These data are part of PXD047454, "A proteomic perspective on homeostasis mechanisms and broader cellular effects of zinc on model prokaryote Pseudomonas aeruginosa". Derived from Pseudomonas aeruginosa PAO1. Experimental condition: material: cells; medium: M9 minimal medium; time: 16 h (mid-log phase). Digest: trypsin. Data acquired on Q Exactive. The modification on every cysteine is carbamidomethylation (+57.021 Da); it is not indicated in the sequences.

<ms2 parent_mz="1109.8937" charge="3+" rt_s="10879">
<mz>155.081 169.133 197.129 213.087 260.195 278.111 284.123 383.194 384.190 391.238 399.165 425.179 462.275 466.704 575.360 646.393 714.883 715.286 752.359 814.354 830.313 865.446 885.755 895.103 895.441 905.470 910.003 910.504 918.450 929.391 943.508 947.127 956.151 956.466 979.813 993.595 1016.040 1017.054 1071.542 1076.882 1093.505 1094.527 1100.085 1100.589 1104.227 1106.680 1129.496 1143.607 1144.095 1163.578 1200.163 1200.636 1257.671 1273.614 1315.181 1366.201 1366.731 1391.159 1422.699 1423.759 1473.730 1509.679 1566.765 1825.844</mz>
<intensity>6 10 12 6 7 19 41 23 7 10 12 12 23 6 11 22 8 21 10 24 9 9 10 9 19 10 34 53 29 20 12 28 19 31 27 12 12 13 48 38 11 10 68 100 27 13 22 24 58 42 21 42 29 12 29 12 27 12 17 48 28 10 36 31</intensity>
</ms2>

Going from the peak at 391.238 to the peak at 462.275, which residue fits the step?
A residue mass of 71.037, that of alanine (A), matches the observed gap of 71.037.

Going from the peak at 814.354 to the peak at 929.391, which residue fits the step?
A difference of 115.037 is observed; it matches aspartate (D), residue mass 115.027.

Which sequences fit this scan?
VPGETNTDDLSPAPDAWSRPDIPLHALAMLK
Est. probability: 99%
Could also be: none

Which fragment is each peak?
a2: 169.133
b2: 197.129
y2: 260.195
int. PGE: 284.123
b4: 383.194
y3: 391.238
y4: 462.275
y5: 575.360
y6: 646.393
b8: 814.354
y16 2+: 910.003
y16 2+ iso1: 910.504
b9: 929.391
y9: 993.595
y18 2+: 1016.040
y20 2+: 1100.085
y20 2+ iso1: 1100.589
p-NH3 3+: 1104.227
y10: 1106.680
b11: 1129.496
y21 2+: 1143.607
y22 2+: 1200.163
y23 2+: 1257.671
y24 2+: 1315.181
y26 2+: 1422.699
b15: 1509.679

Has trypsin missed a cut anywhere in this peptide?
Missed sites: 0.

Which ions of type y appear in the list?
y2, y3, y4, y5, y6, y9, y10, y16, y18, y20, y21, y22, y23, y24 and y26.

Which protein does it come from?
Aconitate hydratase B (acnB, Q9I2V5), residues 173 to 203.